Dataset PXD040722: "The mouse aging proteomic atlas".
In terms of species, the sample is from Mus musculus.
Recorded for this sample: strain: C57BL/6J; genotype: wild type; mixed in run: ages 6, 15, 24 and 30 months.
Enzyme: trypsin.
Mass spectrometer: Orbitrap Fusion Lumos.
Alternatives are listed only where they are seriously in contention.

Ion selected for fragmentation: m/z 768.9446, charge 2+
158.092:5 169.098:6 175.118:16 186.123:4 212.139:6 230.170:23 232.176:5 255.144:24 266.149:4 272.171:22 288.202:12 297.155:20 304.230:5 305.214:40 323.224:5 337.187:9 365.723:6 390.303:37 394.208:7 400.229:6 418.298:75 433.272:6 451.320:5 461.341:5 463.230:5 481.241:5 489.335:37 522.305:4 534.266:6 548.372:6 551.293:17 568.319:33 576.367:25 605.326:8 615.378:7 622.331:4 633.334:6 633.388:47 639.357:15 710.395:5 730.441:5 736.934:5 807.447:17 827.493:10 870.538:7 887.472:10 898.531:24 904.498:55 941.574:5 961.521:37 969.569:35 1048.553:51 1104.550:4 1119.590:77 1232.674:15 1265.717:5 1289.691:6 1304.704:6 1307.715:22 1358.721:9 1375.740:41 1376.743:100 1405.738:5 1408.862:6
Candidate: [TMTpro]-LASGPPAAPAQPR
Reliability: 0.99
Modified residues: a TMTpro tag on the N-terminus; Chemical formula: C62[13C]7H114N18[15N]2O19; Theoretical neutral mass: 1535.8745 Da; Precursor error: +0.1 ppm; Explained intensity: 71%; Backbone bonds with an ion: 11 of 12; From protein: Rho guanine nucleotide exchange factor 17 (Arhgef17, Q80U35); Position in protein: 61-73; Taxon: Mus musculus; Order not fixed by the main ion series: P9-A10
Peak annotations: {"y1": 175.118, "y2": 272.171, "y3": 400.229, "y5": 568.319, "y6": 639.357, "y7": 710.395, "y8": 807.447, "y9": 904.498, "y10": 961.521, "y11": 1048.553, "y12": 1119.590, "b1": 418.298, "b2": 489.335, "b3": 576.367, "b4": 633.388, "b5": 730.441, "b6": 827.493, "b7": 898.531, "b8": 969.569, "b11": 1265.717, "y1-NH3": 158.092, "y2-NH3": 255.144, "y5-NH3": 551.293, "y6-NH3": 622.331, "y9-NH3": 887.472, "b4-H2O": 615.378, "a1": 390.303, "a2": 461.341, "a3": 548.372, "a7": 870.538, "a8": 941.574, "internal PA": 169.098, "internal PPA": 266.149, "internal PAQ": 297.155, "internal PPAA": 337.187, "internal PAQP": 394.208, "whole tag": 305.214}